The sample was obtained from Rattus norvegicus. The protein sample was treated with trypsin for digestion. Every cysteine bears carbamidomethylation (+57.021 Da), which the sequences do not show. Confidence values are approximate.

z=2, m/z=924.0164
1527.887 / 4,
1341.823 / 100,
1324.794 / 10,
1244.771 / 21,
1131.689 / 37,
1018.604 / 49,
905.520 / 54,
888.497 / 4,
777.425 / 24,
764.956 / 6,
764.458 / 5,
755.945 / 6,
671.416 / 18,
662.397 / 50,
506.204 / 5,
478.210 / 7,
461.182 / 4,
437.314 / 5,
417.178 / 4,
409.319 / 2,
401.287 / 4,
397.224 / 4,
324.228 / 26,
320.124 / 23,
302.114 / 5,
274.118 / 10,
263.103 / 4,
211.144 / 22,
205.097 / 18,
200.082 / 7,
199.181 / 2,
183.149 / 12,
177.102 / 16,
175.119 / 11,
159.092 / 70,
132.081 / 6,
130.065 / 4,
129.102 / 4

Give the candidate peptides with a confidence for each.
GFDWPLLIKDFNLLR - high

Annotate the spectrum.
1341.82 is y(11), 159.09 is imm W, 905.52 is y(7), 662.40 is y(5), 1018.60 is y(8), 1131.69 is y(9), 324.23 is int. PLL, 777.43 is y(6), 320.12 is b(3), 211.14 is int. PL, 1244.77 is y(10), 671.42 is y(11)(2+), 205.10 is b(2), 177.10 is a(2), 183.15 is int. PL-CO, 175.12 is y(1), 1324.79 is y(11)-NH3, 478.21 is a(4), 764.96 is y(12)(2+) 13C, 755.95 is y(12)-NH3(2+), 437.31 is int. PLLI, 302.11 is b(3)-H2O, 764.46 is y(12)(2+), 506.20 is b(4), 397.22 is int. WPL, 888.50 is y(7)-NH3, 263.10 is int. FD, 401.29 is y(3)

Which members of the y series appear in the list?
y1, y3, y5, y6, y7, y8, y9, y10, y11 and y12.

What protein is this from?
Beta-glucuronidase (Gusb, P06760), residues 356 to 370.

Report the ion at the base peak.
That peak, m/z 1341.823, is y(11): the last 11 residues (PLLIKDFNLLR), charge 1+.